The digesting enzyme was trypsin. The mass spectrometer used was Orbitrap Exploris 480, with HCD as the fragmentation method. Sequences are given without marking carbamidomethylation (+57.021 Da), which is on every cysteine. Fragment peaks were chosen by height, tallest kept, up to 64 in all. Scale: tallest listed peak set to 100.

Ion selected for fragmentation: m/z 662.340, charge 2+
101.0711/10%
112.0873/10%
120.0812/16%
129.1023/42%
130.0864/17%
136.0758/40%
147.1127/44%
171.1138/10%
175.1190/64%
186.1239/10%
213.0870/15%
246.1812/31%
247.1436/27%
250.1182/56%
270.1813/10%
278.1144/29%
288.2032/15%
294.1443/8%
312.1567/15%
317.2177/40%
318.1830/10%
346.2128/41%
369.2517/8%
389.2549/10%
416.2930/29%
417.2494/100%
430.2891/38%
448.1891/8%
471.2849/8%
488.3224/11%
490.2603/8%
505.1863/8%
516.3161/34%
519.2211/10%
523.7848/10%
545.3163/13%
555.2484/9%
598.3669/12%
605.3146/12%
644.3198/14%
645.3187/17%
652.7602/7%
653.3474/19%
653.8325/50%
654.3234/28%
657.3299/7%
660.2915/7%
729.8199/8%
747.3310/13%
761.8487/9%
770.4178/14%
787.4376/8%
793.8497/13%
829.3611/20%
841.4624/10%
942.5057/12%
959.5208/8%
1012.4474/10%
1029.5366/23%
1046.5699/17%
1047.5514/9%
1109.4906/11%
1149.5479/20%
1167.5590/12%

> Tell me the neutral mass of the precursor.
1322.665 Da, i.e. (m/z − 1.00728) × 2.

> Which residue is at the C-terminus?
The residue is arginine (R).

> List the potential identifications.
1. NYSTALEDVRR 0.99

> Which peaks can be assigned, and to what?
112.0873 is imm. R-NH3; 136.0758 is imm. Y; 175.1190 is y1+; 250.1182 is a2+; 278.1144 is b2+; 430.2891 is y3+; 448.1891 is b4-H2O+; 519.2211 is b5-H2O+; 523.7848 is y9++; 545.3163 is y4+; 605.3146 is y10++; 653.8325 is prec-NH3++; 657.3299 is y5-NH3+; 770.4178 is y6-NH3+; 787.4376 is y6+; 841.4624 is y7-NH3+; 942.5057 is y8-NH3+; 959.5208 is y8+; 1029.5366 is y9-NH3+; 1046.5699 is y9+; 1149.5479 is b10+

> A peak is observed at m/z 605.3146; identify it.
The signal at m/z 605.3146 is annotated y10++: the last 10 residues (YSTALEDVRR), charge 2+.

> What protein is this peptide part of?
NADP-dependent malate dehydrogenase (Decarboxylating) (tme, Q1MMA4, Rhizobium johnstonii), residues 567 to 577; the same sequence is also encoded elsewhere (other genes: 16).